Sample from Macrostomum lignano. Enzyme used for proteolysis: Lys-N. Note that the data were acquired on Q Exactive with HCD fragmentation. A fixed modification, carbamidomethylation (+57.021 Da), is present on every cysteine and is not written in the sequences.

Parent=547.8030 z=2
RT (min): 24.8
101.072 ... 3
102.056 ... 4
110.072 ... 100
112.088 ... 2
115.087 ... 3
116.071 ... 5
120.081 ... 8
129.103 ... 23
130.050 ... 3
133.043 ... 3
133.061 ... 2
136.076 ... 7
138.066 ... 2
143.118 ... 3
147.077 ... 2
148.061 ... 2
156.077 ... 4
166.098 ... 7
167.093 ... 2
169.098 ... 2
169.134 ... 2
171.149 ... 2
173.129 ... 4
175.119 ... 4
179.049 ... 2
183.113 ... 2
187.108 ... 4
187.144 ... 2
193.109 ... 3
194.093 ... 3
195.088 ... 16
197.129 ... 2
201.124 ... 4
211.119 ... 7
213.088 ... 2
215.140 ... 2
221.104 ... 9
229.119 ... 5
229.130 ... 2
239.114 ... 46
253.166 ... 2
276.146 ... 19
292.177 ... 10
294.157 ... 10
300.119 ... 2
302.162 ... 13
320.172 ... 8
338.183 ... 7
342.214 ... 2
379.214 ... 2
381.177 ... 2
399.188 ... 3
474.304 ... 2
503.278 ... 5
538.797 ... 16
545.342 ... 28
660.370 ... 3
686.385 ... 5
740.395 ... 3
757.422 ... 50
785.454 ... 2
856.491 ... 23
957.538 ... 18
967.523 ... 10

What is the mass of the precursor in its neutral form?
1093.591 Da, obtained as 2 × (m/z − 1.00728).

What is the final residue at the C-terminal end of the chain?
Alanine, A.

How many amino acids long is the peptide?
A total of 10 residues.

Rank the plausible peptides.
  HTVPDSVIRA (confidence 99%)

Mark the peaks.
110.072 H immonium, 112.088 R-NH3 immonium, 169.098 internal SV-H2O, 169.134 internal VP-CO, 173.129 internal TV-CO, 183.113 internal TV-H2O, 187.108 internal SV, 197.129 internal VP, 201.124 internal TV, 211.119 a2, 213.088 internal PD, 221.104 b2-H2O, 229.130 y2-NH3, 239.114 b2, 300.119 internal PDS, 320.172 b3-H2O, 338.183 b3, 342.214 y3-NH3, 379.214 y7^2, 399.188 internal VPDS, 503.278 b9^2, 538.797 prec-H2O^2, 545.342 y5, 660.370 y6, 740.395 y7-NH3, 757.422 y7, 856.491 y8, 957.538 y9

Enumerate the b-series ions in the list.
b2, b3 and b9.

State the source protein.
protein disulfide-isomerase (A0A1I8IQ59), residues 520 to 529; it is shared, with other genes numbering 4.

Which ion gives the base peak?
The peak at m/z 110.072 is the ion H immonium, which here means the immonium ion of histidine.

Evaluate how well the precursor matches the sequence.
By calculation the m/z is 547.8013, which means an error of +3.1 ppm.